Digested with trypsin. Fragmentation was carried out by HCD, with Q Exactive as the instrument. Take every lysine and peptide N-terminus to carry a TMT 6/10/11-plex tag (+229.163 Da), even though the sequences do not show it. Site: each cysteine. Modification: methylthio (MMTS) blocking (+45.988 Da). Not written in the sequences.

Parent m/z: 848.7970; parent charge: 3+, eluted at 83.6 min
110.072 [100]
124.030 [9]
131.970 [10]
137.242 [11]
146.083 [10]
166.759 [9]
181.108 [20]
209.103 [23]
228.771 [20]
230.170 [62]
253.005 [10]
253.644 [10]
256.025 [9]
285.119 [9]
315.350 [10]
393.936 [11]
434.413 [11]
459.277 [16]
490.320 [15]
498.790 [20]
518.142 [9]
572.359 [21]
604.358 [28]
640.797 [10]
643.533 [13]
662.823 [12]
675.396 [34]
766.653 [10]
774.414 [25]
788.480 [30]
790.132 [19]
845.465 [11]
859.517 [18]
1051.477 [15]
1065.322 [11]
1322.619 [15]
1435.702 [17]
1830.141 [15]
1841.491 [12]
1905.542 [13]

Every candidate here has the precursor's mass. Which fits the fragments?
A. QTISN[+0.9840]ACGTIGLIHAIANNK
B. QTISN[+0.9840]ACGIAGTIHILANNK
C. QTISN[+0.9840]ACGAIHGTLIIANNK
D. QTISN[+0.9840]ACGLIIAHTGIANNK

Option A. Tally of matched b and y ions: 13 for A, 9 for B, 9 for C and 9 for D.

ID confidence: 98%
Assignments: 110.072 imm. H, 230.170 tag ion, 675.396 y4, 788.480 y5, 604.358 y3, 774.414 b5, 209.103 int(HA), 572.359 b3, 498.790 y7++, 181.108 int(HA-CO), 859.517 y6, 1435.702 b12, 459.277 b2, 1322.619 b11, 1051.477 b8, 490.320 y2, 845.465 b6